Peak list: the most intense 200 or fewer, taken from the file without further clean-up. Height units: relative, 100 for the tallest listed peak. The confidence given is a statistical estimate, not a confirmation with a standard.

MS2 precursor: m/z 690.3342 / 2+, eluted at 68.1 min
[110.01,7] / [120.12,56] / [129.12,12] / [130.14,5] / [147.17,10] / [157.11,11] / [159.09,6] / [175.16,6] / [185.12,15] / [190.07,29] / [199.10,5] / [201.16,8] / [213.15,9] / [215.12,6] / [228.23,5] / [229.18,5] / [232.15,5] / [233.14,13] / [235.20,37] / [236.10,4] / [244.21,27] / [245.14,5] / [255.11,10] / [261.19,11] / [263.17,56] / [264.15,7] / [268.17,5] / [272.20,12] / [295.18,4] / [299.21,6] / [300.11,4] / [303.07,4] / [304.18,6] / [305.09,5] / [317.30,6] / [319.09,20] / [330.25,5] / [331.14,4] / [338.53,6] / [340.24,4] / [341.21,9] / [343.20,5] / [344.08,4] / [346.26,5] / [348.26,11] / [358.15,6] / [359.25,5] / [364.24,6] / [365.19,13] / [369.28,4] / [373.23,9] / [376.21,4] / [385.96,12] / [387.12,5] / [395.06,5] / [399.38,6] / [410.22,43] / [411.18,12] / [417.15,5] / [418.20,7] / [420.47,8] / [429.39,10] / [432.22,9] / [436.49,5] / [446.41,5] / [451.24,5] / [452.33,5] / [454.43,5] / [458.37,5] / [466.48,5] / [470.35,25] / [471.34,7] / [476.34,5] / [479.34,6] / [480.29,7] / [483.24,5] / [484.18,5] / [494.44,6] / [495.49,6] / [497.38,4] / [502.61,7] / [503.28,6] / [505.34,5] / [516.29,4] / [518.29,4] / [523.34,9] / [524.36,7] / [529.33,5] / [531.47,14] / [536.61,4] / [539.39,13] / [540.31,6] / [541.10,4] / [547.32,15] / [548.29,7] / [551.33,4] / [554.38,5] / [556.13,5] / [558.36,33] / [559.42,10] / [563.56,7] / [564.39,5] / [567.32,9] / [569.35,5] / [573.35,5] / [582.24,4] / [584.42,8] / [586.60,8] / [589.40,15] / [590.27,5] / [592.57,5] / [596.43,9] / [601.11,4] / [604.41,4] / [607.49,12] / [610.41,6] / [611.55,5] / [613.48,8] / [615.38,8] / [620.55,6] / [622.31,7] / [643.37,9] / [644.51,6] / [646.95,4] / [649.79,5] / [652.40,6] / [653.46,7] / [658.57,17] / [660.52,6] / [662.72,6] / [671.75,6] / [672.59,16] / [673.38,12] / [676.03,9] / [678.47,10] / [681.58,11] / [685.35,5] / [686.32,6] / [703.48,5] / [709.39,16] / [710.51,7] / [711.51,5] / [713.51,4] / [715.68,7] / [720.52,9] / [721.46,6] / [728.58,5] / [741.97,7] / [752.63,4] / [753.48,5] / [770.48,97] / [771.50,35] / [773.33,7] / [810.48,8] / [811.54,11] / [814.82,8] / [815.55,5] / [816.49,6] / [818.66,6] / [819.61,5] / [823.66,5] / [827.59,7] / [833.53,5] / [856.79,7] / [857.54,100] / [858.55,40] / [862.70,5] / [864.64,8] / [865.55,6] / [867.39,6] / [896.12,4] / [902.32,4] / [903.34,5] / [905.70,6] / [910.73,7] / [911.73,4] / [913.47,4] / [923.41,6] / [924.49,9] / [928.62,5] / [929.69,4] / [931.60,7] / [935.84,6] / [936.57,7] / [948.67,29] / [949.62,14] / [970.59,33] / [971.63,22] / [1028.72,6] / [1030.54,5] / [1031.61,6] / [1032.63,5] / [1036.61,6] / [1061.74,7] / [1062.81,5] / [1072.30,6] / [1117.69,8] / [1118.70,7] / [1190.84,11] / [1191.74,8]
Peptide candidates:
1) DFFLSPDSQAPR | 99%
Mods: none
Formula: C62H90N16O20
Monoisotopic mass: 1378.6517 Da
Precursor mass error: +1.5 ppm
Protein: Transmembrane protein (TGME49_295035, A0A125YG03)
Position in protein: 24-35
Fragment ions: 175.16 y1; 272.20 y2; 343.20 y3; 471.34 y4; 558.36 y5; 673.38 y6; 770.48 y7; 385.96 y7++; 857.54 y8; 429.39 y8++; 970.59 y9; 1117.69 y10; 263.17 b2; 410.22 b3; 523.34 b4; 610.41 b5; 157.11 y1-H2O; 505.34 b4-H2O; 235.20 a2; 681.58 prec-H2O++; 120.12 immonium F; 411.18 b3 iso1; 559.42 y5 iso1; 771.50 y7 iso1; 858.55 y8 iso1; 971.63 y9 iso1

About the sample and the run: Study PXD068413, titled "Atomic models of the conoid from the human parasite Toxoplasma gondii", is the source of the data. Species: Toxoplasma gondii. Isolated conoid preparation run on 12% Bis-Tris SDS-PAGE, lanes cut into three sections and pooled, in-gel trypsin digestion; 2 h gradient on C18 CSH nanocolumn, Orbitrap Eclipse OT-IT-HCD. Digest: trypsin. Data were collected on Orbitrap Eclipse. Fragments were measured at unit resolution, so match them within 0.5 m/z.